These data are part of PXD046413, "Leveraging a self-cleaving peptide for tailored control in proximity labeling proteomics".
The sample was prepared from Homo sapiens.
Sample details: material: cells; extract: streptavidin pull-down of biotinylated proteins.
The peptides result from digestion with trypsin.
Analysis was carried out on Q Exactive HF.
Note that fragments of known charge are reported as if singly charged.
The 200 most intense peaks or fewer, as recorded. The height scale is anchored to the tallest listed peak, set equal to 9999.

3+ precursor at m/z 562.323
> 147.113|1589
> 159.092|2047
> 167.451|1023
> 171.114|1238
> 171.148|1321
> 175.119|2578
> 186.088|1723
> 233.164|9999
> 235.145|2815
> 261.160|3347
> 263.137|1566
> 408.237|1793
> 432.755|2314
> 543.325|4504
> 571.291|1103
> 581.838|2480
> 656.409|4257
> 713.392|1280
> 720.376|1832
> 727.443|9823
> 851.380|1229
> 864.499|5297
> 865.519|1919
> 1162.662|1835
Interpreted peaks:
y1 +R: 175.119
y5: 543.325
y6 +L: 656.409
y7 +A: 727.443
y8 +H: 864.499
y8++: 432.755
y12: 1162.662
y12++: 581.838
b2 +FL: 261.160
a2: 233.164
int(GL): 171.114
int(GGA): 186.088
int(YV-CO): 235.145
int(YV): 263.137
Top candidate: FLYVGGALHALPTGLR (prob. 90%)
Chemical formula: C80H125N21O19
Monoisotopic mass: 1683.9461 Da
Explained intensity: 78%
Bond coverage: 7 of 15
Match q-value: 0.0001
Taxon: Homo sapiens
Order taken from the database: F1-L2, Y3-V4, G5-L8, P12-L15